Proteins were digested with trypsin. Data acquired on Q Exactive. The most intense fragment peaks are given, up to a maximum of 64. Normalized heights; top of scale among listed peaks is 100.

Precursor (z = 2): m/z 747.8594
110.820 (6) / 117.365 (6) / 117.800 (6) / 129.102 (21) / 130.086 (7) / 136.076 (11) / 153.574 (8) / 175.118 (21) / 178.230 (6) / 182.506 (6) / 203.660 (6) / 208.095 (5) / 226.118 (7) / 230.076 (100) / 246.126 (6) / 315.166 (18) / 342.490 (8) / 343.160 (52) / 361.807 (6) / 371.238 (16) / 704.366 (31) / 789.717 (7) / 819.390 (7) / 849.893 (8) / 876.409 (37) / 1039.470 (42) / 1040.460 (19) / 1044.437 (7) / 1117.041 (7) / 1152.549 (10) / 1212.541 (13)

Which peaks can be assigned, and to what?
[(230.076, "b2+"), (343.160, "b3+"), (1039.470, "y10+"), (876.409, "y9+"), (704.366, "y7+"), (175.118, "y1+"), (315.166, "a3+"), (136.076, "immonium Y"), (1152.549, "y11+"), (819.390, "y8+")]

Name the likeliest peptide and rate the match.
DNLLYGDGTATQAR
P(correct): 0.99
Other candidates: none

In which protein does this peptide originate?
Multidrug resistance ABC transporter ATP-binding and permease (NITMOv2_2407, A0A0K2GDZ0), residues 428 to 441.

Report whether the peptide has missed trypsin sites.
No, none.